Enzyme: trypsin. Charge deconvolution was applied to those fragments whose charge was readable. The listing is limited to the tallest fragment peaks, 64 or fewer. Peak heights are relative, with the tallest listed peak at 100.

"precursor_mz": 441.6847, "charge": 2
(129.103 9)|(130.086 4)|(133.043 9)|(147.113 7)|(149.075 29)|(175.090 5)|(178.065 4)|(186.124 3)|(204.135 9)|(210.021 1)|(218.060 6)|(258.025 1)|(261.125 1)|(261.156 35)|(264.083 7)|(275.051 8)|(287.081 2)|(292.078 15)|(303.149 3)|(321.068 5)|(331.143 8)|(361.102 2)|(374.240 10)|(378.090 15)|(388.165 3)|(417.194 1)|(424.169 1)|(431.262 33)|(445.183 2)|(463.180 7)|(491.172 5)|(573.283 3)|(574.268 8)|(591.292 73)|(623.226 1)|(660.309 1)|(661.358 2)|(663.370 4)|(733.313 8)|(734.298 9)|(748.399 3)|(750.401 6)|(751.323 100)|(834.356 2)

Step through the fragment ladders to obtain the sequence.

A precursor at m/z 441.6847 with charge 2+ means a neutral mass of 881.355 Da.

y series read C-terminus first; origin at water plus a proton (19.018):
y1 147.113: +128.095 = K
y2 204.135: +57.022 = G
y3 261.156: +57.021 = G
y4 374.240: +113.084 = L/I
y5 431.262: +57.022 = G
y6 591.292: +160.030 = C(+57.02)
y7 751.323: +160.031 = C(+57.02)
Final y -> MH+: 131.04 = M

The peptide in the match is MC[Carbamidomethyl]C[Carbamidomethyl]GLGGK, at 881.356 Da by calculation. These steps cannot tell L from I.

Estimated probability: 0.99
Peak annotations:
m/z 129.103: y1-H2O
m/z 130.086: y1-NH3
m/z 133.043: imm(C(cam))
m/z 147.113: y1
m/z 186.124: y2-H2O
m/z 204.135: y2
m/z 218.060: internal C[Carbamidomethyl]G
m/z 261.156: y3
m/z 264.083: a2
m/z 292.078: b2
m/z 321.068: internal C[Carbamidomethyl]C[Carbamidomethyl]
m/z 331.143: internal C[Carbamidomethyl]GL
m/z 374.240: y4
m/z 378.090: internal C[Carbamidomethyl]C[Carbamidomethyl]G
m/z 388.165: internal C[Carbamidomethyl]GLG
m/z 431.262: y5
m/z 491.172: internal C[Carbamidomethyl]C[Carbamidomethyl]GL
m/z 574.268: y6-NH3
m/z 591.292: y6
m/z 734.298: y7-NH3
m/z 751.323: y7